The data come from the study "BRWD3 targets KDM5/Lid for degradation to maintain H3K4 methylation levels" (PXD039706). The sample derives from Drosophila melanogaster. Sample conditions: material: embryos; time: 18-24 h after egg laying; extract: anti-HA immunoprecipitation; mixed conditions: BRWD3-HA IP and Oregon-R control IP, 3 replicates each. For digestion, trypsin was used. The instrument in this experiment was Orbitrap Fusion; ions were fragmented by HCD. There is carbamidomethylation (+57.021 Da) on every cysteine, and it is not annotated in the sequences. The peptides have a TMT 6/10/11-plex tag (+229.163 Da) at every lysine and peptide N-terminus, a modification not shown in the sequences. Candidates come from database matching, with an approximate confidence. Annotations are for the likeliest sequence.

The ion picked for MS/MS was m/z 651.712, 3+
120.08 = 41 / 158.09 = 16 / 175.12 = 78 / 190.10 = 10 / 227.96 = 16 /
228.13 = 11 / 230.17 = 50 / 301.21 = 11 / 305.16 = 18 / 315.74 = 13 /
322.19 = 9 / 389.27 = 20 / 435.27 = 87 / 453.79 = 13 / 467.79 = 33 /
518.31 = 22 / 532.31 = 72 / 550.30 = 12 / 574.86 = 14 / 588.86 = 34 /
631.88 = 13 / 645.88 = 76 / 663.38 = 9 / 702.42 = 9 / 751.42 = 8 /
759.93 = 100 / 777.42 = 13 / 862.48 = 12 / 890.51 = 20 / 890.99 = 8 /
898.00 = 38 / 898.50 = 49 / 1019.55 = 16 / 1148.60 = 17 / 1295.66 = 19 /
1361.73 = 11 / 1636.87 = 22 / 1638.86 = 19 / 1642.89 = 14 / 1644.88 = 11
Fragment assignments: y1 175.12, y2 322.19, y3 435.27, y4 550.30, y5 663.38, y6 777.42, y7 890.51, y8 1019.55, y9 1148.60, y10 1295.66, b1 301.21, b4 2+ 467.79, b5 2+ 532.31, b6 2+ 588.86, b7 2+ 645.88, b8 2+ 702.42, b9 2+ 759.93, y1-NH3 158.09, y2-NH3 305.16, b9-NH3 2+ 751.42, LN internal 228.13, F immonium 120.08, tag ion 230.17
Suggested sequence: AKFEELNLDLFR [near certain]
Mods: only the fixed ones
Elemental formula: C85[13C]8H147N19[15N]2O24
Explained intensity: 71%
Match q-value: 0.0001
Residues the ladder does not order: none